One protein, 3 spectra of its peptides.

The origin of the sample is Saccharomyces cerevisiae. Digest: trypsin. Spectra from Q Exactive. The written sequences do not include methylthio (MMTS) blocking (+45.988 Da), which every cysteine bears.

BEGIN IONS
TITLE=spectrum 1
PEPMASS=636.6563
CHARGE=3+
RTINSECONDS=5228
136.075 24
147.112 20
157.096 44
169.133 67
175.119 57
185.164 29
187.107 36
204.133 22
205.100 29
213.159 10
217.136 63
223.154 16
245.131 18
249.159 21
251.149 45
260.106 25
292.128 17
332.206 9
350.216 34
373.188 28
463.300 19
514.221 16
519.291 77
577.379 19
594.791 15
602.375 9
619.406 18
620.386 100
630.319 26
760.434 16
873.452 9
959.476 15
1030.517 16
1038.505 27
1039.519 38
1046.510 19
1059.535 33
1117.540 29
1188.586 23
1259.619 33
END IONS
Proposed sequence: IMQYIAAASSTHTESIGK (firm, 99%)
Marked peaks:
147.112: y1
204.133: y2
959.476: y9
1046.510: y10
1117.540: y11
1188.586: y12
594.791: y12(2+)
1259.619: y13
630.319: y13(2+)
245.131: b2
373.188: b3
187.107: y2-NH3
217.136: a2
136.075: immonium Y

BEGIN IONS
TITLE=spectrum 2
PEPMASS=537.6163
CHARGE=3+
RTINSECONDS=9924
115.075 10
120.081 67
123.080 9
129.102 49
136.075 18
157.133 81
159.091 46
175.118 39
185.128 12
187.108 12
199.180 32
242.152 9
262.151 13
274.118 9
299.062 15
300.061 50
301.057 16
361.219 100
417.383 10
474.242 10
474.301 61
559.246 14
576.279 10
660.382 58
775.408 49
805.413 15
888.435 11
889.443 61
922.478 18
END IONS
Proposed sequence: AIYNNLFDWIVSR (firm, 99%)
Marked peaks:
175.118: y1
262.151: y2
361.219: y3
474.301: y4
660.382: y5
775.408: y6
922.478: y7
185.128: b2
576.279: b5
559.246: b5-NH3
157.133: a2
187.108: VS internal
120.081: immonium F
136.075: immonium Y
159.091: immonium W

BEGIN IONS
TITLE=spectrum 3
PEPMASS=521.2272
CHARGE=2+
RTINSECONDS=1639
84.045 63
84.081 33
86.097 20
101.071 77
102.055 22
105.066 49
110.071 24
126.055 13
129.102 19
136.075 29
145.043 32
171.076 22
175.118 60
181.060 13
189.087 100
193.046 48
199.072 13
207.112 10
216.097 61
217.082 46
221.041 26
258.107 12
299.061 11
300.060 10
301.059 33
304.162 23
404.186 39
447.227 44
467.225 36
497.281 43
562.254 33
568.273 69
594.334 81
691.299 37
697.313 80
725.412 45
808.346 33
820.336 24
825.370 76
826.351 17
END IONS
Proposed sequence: SEQETYER (firm, 99%)
Marked peaks:
175.118: y1
304.162: y2
467.225: y3
568.273: y4
697.313: y5
825.370: y6
217.082: b2
808.346: y6-NH3
404.186: y6-H2O(2+)
199.072: b2-H2O
189.087: a2
84.045: immonium E-H2O
101.071: immonium Q
102.055: immonium E
136.075: immonium Y

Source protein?
Myosin-5 (MYO5, Q04439).

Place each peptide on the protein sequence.
IMQYIAAASSTHTESIGK (142-159), AIYNNLFDWIVSR (378-390), SEQETYER (444-451).

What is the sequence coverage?
39 of the 1219 residues, or 3%.